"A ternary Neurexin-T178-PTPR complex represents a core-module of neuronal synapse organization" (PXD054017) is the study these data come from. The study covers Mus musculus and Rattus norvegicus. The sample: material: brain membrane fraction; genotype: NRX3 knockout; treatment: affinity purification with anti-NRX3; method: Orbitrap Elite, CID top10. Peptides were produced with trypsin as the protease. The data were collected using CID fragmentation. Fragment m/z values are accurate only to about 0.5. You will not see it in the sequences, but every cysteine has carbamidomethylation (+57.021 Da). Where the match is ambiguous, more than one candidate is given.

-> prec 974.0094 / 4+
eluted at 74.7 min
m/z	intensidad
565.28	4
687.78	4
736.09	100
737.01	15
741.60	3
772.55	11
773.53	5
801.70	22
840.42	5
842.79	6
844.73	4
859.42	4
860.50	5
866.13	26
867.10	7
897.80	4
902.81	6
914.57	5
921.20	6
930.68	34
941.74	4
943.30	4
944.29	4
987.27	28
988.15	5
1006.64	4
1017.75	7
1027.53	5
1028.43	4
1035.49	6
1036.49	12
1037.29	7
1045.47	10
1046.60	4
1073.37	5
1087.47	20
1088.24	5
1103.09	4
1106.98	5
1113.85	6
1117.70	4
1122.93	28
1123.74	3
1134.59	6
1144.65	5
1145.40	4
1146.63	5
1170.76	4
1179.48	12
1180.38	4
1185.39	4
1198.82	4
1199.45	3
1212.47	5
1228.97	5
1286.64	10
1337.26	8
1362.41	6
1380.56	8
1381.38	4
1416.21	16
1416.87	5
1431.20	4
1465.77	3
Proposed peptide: AVEYLTLSSVASTDVLATVLEEMPPFPERESSILAK
Probability correct: 99%
Modifications: none; Monoisotopic mass: 3892.0067 Da; Error: +0.5 ppm; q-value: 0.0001; Measured neutral mass: 3892.008 Da
What each peak is:
- 736.09: y13^2
- 801.70: y14^2
- 866.13: y15^2
- 930.68: y16^2
- 987.27: y17^2
- 1036.49: y18^2
- 1087.47: y19^2
- 1122.93: y20^2
- 1179.48: y21^2
- 1286.64: y23^2
- 1416.21: y26^2
- 1134.59: b11
- 772.55: b7-H2O
- 859.42: b8-H2O
- 1045.47: b10-H2O
- 773.53: b7-H2O iso1
- 1046.60: b10-H2O iso1